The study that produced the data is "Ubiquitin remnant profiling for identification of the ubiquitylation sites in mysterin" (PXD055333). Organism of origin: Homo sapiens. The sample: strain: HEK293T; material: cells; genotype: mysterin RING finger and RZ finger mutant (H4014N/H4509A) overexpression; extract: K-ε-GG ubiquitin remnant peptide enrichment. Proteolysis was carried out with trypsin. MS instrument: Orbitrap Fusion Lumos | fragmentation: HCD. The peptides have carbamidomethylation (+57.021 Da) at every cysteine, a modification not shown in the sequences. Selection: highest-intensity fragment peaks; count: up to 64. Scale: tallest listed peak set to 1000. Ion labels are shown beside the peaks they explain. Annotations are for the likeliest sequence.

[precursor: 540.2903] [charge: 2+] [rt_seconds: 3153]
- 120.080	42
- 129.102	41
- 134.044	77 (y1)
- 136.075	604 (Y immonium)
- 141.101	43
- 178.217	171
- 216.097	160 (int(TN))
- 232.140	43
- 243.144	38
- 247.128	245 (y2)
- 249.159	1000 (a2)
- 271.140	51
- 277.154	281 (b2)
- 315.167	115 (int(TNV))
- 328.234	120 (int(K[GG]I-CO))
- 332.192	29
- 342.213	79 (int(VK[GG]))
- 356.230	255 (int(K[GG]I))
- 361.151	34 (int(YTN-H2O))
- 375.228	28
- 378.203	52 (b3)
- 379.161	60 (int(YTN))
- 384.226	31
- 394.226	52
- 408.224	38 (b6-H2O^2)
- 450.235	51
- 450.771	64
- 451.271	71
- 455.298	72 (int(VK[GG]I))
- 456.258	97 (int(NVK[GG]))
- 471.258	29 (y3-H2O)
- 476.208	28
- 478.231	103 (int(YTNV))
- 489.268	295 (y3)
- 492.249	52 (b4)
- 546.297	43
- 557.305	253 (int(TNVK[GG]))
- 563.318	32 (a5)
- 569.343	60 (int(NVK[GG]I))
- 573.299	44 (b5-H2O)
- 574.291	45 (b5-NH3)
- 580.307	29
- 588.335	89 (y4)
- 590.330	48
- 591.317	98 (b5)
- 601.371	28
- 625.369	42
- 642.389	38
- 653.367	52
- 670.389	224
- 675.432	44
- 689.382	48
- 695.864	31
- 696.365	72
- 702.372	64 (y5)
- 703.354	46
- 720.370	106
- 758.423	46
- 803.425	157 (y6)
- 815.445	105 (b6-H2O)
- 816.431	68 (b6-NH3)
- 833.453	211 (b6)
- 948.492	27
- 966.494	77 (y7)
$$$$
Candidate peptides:
1. IYTNVK[GG]ID [99%]
Mods: a diglycine remnant of ubiquitin on K6
Chemical formula: C48H78N12O16
Precursor mass error: +0.2 ppm
Explained intensity: 75%
Bonds covered: 7 of 7
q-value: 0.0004
Protein match: Transmembrane 9 superfamily member 3 (TM9SF3, Q9HD45)
Position in protein: 582-589